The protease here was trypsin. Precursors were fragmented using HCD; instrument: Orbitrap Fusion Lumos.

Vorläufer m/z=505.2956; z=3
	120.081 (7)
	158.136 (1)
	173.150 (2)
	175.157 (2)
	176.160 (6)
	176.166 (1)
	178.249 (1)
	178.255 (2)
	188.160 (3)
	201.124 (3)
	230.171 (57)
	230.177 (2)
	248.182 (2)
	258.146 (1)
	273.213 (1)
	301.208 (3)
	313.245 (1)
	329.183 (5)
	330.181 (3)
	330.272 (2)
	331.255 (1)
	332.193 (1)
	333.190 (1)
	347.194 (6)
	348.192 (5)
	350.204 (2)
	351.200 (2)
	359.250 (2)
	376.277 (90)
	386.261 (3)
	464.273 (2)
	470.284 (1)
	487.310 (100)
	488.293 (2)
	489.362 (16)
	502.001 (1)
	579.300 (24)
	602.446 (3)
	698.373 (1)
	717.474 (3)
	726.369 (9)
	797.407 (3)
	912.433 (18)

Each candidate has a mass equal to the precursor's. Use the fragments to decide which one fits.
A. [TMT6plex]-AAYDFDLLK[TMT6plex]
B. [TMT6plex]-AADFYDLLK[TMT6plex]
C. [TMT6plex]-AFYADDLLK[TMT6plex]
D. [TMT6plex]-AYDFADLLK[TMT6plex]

D, namely [TMT6plex]-AYDFADLLK[TMT6plex].

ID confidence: near certain, 99%
Interpreted peaks:
ion	m/z
imm. F	120.08
whole tag	230.17
a1	273.21
b1	301.21
y1-NH3	359.25
y1	376.28
b2	464.27
y2	489.36
b3	579.30
y3	602.45
a4	698.37
y4	717.47
b4	726.37
b5	797.41
b6	912.43